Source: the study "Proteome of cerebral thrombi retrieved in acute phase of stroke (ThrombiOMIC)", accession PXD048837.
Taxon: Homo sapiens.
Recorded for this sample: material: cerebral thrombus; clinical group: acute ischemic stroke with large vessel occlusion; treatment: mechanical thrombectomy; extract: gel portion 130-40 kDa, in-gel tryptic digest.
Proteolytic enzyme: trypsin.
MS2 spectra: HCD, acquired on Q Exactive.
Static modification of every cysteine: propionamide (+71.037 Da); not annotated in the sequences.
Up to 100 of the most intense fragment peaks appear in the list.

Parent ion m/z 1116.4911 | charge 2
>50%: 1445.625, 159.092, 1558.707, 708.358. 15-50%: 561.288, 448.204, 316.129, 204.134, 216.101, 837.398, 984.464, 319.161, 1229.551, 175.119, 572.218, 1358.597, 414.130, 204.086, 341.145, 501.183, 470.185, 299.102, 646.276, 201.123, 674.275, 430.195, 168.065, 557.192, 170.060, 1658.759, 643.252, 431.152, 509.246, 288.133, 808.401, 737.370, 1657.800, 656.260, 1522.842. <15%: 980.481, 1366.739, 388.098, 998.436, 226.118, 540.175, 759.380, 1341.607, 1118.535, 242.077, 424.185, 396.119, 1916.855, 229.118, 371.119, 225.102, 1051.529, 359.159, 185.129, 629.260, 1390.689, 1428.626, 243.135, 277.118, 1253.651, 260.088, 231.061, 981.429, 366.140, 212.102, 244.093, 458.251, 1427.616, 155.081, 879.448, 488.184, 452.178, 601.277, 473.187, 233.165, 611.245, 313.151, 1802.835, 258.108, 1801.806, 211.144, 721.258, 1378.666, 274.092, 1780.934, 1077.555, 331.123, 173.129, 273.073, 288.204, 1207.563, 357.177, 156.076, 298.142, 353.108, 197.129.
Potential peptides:
1. WEDGSVISENMFEFLEDGK, probability 0.99
Modifications: none
Elemental formula: C99H142N22O35S
Monoisotopic mass: 2230.9729 Da
Mass error: -2.3 ppm
Taxon: Homo sapiens
Order not shown by the fragments: W1-E2, G4-V6, N10-M11, G18-K19
Identified fragments: immonium W at 159.092; int IS-CO at 173.129; int IS at 201.123; y2+ at 204.134; int DGS-H2O at 242.077; int LE at 243.135; int EN at 244.093; int DGS at 260.088; int FE at 277.118; a2+ at 288.133; b2+ at 316.129; y3+ at 319.161; int SEN at 331.123; int DGSV at 359.159; int FEF at 424.185; y4-H2O+ at 430.195; b3+ at 431.152; y4+ at 448.204; y5+ at 561.288; b6+ at 674.275; y6+ at 708.358; y7+ at 837.398; y8+ at 984.464; y10+ at 1229.551; y11+ at 1358.597; y12-H2O+ at 1427.616; y12-H2O+ 13C at 1428.626; y12+ at 1445.625; y13+ at 1558.707; y17+ at 1916.855